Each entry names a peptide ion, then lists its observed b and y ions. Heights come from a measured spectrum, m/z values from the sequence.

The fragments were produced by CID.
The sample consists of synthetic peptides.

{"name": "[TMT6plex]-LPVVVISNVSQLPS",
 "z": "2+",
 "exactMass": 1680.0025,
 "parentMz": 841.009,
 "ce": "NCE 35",
 "peakList": [[316.19,14,"y3"],[343.25,14,"b1"],[638.44,14,"b4"],[737.51,29,"b5"],[831.42,7,"y8"],[850.60,29,"b6"],[1150.74,21,"b9"],[1338.76,7,"y13"],[1365.83,29,"b11"],[1478.91,100,"b12"]]}

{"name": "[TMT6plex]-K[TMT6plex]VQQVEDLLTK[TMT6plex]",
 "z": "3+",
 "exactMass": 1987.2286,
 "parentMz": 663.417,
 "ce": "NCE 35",
 "peakList": [[294.22,2,"b1++"],[343.75,2,"b2++"],[376.28,11,"y1"],[407.78,10,"b3++"],[471.81,19,"b4++"],[477.32,29,"y2"],[521.34,14,"b5++"],[585.87,16,"b6++"],[587.43,4,"b1"],[590.41,22,"y3"],[643.38,100,"b7++"],[651.88,5,"y9++"],[686.50,3,"b2"],[699.92,45,"b8++"],[701.41,7,"y10++"],[703.49,21,"y4"],[756.46,26,"b9++"],[806.99,8,"b10++"],[814.56,3,"b3"],[818.52,11,"y5"],[942.61,2,"b4"],[947.56,10,"y6"],[1041.68,1,"b5"],[1046.63,4,"y7"],[1170.72,2,"b6"],[1174.69,1,"y8"],[1285.75,2,"b7"]]}

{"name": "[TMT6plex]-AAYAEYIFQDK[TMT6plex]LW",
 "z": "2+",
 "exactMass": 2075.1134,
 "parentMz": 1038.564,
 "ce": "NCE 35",
 "peakList": [[301.21,3,"b1"],[372.24,5,"b2"],[533.30,3,"y6++"],[535.31,10,"b3"],[589.84,3,"y7++"],[606.34,14,"b4"],[671.37,1,"y8++"],[675.44,25,"y3"],[735.39,24,"b5"],[735.90,4,"y9++"],[771.41,9,"y10++"],[790.47,15,"y4"],[852.95,8,"y11++"],[879.98,19,"b11++"],[888.46,11,"y12++"],[898.45,22,"b6"],[918.52,10,"y5"],[936.52,48,"b12++"],[1011.53,100,"b7"],[1065.59,11,"y6"],[1158.60,10,"b8"],[1178.68,11,"y7"],[1286.66,8,"b9"],[1341.74,10,"y8"],[1401.69,23,"b10"],[1470.78,6,"y9"],[1541.82,6,"y10"],[1704.88,3,"y11"],[1775.92,3,"y12"],[1872.03,1,"b12"]]}

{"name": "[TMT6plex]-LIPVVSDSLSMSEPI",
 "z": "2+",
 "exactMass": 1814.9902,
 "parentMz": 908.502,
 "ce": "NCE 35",
 "peakList": [[343.25,11,"b1"],[445.23,4,"y4"],[456.34,16,"b2"],[553.39,3,"b3"],[576.27,3,"y5"],[652.46,14,"b4"],[663.30,17,"y6"],[751.53,26,"b5"],[776.39,13,"y7"],[838.56,5,"b6"],[863.42,9,"y8"],[953.59,3,"b7"],[978.44,2,"y9"],[1040.62,3,"b8"],[1065.48,6,"y10"],[1153.70,20,"b9"],[1164.55,8,"y11"],[1240.73,10,"b10"],[1263.61,1,"y12"],[1360.67,15,"y13"],[1371.78,12,"b11"],[1458.81,5,"b12"],[1473.75,2,"y14"],[1587.85,100,"b13"]]}